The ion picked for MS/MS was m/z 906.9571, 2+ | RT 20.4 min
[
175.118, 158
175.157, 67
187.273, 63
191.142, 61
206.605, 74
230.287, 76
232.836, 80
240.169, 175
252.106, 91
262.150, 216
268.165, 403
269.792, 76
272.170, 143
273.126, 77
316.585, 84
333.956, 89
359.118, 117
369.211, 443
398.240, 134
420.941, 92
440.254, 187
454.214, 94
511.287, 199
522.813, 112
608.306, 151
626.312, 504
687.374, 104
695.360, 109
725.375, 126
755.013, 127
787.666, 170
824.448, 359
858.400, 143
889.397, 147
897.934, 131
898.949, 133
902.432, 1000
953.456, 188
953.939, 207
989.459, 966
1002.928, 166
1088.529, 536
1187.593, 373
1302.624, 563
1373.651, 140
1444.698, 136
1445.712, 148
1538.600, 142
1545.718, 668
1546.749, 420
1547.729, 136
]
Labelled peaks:
y1	175.118
a2	240.169
y2	262.150
b2	268.165
b3	369.211
b5	511.287
b6-H2O	608.306
b6	626.312
b7	725.375
b8	824.448
y9	902.432
y10	989.459
y11	1088.529
y12	1187.593
y13	1302.624
y14	1373.651
y15	1444.698
y15 13C	1445.712
Leading candidate: [Acetyl]-PKTAADVVSPGANSVDSR
Assignment confidence: firm
Modified residues: acetylation on the N-terminus; Calculated monoisotopic mass: 1811.9014 Da; Precursor error: -0.9 ppm; Intensity explained: 58%; Cleavages seen: 10 of 17; Organism: Homo sapiens

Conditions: Origin (species): Homo sapiens. Experimental condition: run type: fraction series; strain: Jurkat; material: cell lysate; extract: ubiquitinated peptides (COFRADIC enrichment); method: Q Exactive. The technique used to fragment the peptides was HCD.